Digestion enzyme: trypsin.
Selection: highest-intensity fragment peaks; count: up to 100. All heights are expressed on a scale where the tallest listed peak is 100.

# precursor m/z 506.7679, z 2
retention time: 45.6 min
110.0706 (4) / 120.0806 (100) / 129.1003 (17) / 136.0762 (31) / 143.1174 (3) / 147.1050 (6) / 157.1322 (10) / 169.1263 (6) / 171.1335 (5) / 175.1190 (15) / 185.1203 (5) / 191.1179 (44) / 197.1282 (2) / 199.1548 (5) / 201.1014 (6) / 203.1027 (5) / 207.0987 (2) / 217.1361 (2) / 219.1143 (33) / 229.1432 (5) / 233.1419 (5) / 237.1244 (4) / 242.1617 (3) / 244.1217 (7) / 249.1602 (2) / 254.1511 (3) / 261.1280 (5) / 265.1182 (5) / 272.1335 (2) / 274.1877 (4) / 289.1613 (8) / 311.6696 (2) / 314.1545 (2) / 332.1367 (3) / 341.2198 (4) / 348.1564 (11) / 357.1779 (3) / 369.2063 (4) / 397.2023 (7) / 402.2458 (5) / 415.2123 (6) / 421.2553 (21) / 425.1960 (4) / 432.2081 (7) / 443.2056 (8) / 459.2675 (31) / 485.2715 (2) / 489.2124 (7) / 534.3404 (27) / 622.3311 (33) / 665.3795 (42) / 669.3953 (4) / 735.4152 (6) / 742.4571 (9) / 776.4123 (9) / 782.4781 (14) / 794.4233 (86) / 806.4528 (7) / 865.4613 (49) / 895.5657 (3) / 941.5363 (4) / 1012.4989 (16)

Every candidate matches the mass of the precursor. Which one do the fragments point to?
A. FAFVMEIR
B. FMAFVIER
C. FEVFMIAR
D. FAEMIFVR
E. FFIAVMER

D

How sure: 0.99
Marked peaks: F immonium at 120.0806; y1 at 175.1190; a2 at 191.1179; b2-H2O at 201.1014; b2 at 219.1143; y2 at 274.1877; b3 at 348.1564; y3 at 421.2553; y4 at 534.3404; y5 at 665.3795; y6-H2O at 776.4123; y6 at 794.4233; y7 at 865.4613